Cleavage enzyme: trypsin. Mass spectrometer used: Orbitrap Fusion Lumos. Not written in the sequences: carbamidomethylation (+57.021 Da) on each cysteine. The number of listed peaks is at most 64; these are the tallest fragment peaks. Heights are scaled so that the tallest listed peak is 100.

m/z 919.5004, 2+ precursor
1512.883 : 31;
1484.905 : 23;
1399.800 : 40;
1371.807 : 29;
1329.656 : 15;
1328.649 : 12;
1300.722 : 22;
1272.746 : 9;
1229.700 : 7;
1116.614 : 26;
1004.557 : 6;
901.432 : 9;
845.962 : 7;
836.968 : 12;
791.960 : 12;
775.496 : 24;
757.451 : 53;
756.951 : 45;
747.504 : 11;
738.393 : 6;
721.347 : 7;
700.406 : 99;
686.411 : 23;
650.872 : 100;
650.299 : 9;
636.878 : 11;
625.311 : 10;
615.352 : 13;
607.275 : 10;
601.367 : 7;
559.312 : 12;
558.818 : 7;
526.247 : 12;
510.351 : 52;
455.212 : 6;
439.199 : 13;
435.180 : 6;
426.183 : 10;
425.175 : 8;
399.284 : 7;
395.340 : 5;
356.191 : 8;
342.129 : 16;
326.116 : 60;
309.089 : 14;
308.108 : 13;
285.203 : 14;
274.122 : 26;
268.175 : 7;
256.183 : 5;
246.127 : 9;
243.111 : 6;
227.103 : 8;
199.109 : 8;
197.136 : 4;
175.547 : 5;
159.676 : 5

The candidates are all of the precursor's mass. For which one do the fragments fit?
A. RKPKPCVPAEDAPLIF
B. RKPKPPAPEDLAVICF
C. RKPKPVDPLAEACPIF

Candidate B, RKPKPPAPEDLAVICF.

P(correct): 99%
Peak labels: [(199.109, "internal-PE-CO"), (227.103, "internal-PE"), (246.127, "internal-IC-CO"), (268.175, "b2-NH3"), (274.122, "internal-IC"), (285.203, "b2"), (308.108, "y2-H2O"), (326.116, "y2"), (342.129, "internal-PED"), (439.199, "y3"), (455.212, "internal-PEDL"), (510.351, "b4"), (526.247, "internal-PEDLA"), (558.818, "b10++"), (607.275, "internal-PPAPED"), (615.352, "b11++"), (650.872, "b12++"), (700.406, "b13++"), (756.951, "b14++"), (757.451, "b14++ 13C"), (775.496, "b7"), (836.968, "b15++"), (1116.614, "b10"), (1229.700, "b11"), (1272.746, "a12"), (1300.722, "b12"), (1328.649, "y12"), (1329.656, "y12 13C"), (1371.807, "a13"), (1399.800, "b13"), (1512.883, "b14")]